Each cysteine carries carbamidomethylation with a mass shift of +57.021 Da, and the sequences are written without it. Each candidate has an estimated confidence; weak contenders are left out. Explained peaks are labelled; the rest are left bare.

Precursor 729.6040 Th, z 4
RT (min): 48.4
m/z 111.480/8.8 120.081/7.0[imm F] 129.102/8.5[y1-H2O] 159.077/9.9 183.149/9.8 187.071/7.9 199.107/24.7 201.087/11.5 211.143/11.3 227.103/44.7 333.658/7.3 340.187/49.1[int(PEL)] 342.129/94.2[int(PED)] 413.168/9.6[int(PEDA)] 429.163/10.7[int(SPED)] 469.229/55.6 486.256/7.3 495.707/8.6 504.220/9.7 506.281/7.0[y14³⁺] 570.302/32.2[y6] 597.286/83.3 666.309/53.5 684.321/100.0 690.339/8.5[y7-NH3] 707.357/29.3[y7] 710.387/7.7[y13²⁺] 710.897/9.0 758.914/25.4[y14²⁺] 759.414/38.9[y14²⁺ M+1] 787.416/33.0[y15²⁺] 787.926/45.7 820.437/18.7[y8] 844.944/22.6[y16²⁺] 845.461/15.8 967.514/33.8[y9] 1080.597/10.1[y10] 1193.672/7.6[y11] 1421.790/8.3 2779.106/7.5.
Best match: (+42.01)-IGEEQSPEDAEDGPPELLFIHGGHTAK (prob. 90%)
Modified residues: acetylation on the N-terminus | Elemental formula: C127H191N33O46 | Calculated monoisotopic mass: 2914.3621 Da | Precursor mass error: +8.5 ppm | Intensity explained: 46% | Backbone bonds with an ion: 10 of 26 | Protein: Histone-binding protein RBBP4 (RBBP4, Q09028) | Protein positions: 350-376 | Organism: Homo sapiens | Neutral mass: 2914.387 Da | Residues the ladder does not order: I1-E11, P15-E16, G22-K27

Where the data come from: Sample species: Homo sapiens. Enzymatic digestion was performed using trypsin. The method of fragmentation was HCD.